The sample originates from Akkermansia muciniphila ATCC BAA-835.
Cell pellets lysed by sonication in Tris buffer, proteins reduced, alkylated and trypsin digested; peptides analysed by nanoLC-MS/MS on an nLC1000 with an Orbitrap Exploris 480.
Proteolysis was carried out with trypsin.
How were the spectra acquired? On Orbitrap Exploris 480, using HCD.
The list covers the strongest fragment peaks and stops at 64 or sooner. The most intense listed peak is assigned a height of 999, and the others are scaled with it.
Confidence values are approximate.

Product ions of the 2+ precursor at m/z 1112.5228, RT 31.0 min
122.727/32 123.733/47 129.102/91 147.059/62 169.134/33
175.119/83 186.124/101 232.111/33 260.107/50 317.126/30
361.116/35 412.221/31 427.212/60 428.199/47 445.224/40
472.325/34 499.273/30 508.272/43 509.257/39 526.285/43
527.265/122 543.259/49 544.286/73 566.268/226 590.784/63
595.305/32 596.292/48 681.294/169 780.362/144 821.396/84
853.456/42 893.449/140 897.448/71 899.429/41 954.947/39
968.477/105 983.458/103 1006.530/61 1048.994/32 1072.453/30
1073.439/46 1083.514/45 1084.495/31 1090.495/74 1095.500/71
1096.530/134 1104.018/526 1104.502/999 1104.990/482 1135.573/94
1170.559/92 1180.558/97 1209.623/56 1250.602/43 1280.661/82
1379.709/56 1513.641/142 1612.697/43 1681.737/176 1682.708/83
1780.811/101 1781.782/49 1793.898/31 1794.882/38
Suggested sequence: NMGGAPDAMVAIGADHEDIAIR
P(correct): 90%
Modifications: none
Precursor mass error: -4.6 ppm
Explained intensity: 20%
Bond coverage: 9 of 21
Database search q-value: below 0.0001
Source protein: Small ribosomal subunit protein uS2 (rpsB, B2UPX6)
Protein positions: 153-174
Order not fixed by the main ion series: N1-A5, P6-M9, G13-A14, H16-D18, I19-I21
Fragment assignments:
175.119: y1+
472.325: y4+
853.456: y7+
968.477: y8+
1096.530: y10+
1209.623: y11+
1280.661: y12+
1379.709: y13+
1793.898: y17+
897.448: y17++
1104.018: precursor-NH3++